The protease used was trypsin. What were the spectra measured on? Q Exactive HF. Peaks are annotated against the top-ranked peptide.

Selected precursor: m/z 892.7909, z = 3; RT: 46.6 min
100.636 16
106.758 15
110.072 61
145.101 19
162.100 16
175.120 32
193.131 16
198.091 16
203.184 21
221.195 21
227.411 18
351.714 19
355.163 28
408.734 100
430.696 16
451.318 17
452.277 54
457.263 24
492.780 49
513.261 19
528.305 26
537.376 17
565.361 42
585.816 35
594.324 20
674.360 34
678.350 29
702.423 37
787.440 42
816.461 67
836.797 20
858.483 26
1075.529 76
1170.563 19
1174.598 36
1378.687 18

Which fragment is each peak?
175.120 = y1 +R | 674.360 = y6 | 787.440 = y7 +L | 858.483 = y8 +A | 1075.529 = y10 +GC(+57.02) | 1174.598 = y11 +V | 1378.687 = y13 +GF | 452.277 = b1 +(+304.21)-F | 565.361 = b2 +L | 702.423 = b3 +H | 351.714 = b3(2+) | 816.461 = b4 +N | 408.734 = b4(2+) | 457.263 = b5(2+) +P | 492.780 = b6(2+) +A | 528.305 = b7(2+) +A | 585.816 = b8(2+) +D | 678.350 = b10(2+) +QG | 537.376 = a2 | 355.163 = internal PAAD | 110.072 = imm H

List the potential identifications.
{"(+304.21)-FLHNPAADQGFVGC(+57.02)ALGSNIQR": "99%"}

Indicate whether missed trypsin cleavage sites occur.
It has none.

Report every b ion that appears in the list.
b1, b2, b3, b4, b5, b6, b7, b8 and b10.

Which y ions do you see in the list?
y1, y6, y7, y8, y10, y11 and y13.

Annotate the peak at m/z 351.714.
mz=351.714; ion=b3(2+); description=the first 3 residues (FLH), charge 2+